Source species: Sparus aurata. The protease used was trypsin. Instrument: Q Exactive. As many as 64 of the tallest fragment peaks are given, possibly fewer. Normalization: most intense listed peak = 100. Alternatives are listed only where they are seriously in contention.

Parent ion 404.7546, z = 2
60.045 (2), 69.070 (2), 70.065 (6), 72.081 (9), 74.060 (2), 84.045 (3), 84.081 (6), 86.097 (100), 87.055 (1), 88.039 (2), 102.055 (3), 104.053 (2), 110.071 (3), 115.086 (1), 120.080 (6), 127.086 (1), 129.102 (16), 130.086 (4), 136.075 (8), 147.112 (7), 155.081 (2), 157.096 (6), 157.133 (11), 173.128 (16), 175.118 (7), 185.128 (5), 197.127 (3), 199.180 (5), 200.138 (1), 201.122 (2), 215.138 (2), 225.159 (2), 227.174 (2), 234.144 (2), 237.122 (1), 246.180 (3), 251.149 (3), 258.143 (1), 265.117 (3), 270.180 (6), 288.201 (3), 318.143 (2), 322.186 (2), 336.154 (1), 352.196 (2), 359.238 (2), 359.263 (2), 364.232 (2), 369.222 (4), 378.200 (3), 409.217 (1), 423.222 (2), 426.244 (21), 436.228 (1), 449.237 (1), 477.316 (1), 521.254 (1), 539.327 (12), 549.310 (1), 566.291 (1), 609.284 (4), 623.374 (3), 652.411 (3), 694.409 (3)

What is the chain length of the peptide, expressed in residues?
It contains 8 residues.

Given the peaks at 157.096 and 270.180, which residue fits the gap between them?
Delta = 113.084; match: leucine or isoleucine (L/I) (residue mass 113.084).

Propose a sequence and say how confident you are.
- GVILGPPR	0.99

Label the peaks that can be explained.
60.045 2 none
69.070 2 none
70.065 6 P immonium
72.081 9 V immonium
74.060 2 none
84.045 3 none
84.081 6 none
86.097 100 L/I immonium
87.055 1 none
88.039 2 none
102.055 3 none
104.053 2 none
110.071 3 none
115.086 1 none
120.080 6 none
127.086 1 int. GP-CO
129.102 16 a2
130.086 4 none
136.075 8 none
147.112 7 none
155.081 2 int. GP
157.096 6 b2
157.133 11 none
173.128 16 none
175.118 7 y1
185.128 5 none
197.127 3 none
199.180 5 int. IL-CO
200.138 1 none
201.122 2 none
215.138 2 none
225.159 2 none
227.174 2 int. IL
234.144 2 none
237.122 1 none
246.180 3 none
251.149 3 none
258.143 1 none
265.117 3 none
270.180 6 b3
288.201 3 none
318.143 2 none
322.186 2 none
336.154 1 none
352.196 2 y3-NH3
359.238 2 none
359.263 2 none
364.232 2 none
369.222 4 y3
378.200 3 none
409.217 1 y4-NH3
423.222 2 none
426.244 21 y4
436.228 1 none
449.237 1 none
477.316 1 none
521.254 1 none
539.327 12 y5
549.310 1 none
566.291 1 none
609.284 4 none
623.374 3 none
652.411 3 y6
694.409 3 none

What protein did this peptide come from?
Ubiquitin-conjugating enzyme E2 variant 1 (A0A671UAJ3), residues 58 to 65 (other genes whose proteins hold it: 2).

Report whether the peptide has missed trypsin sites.
None were missed.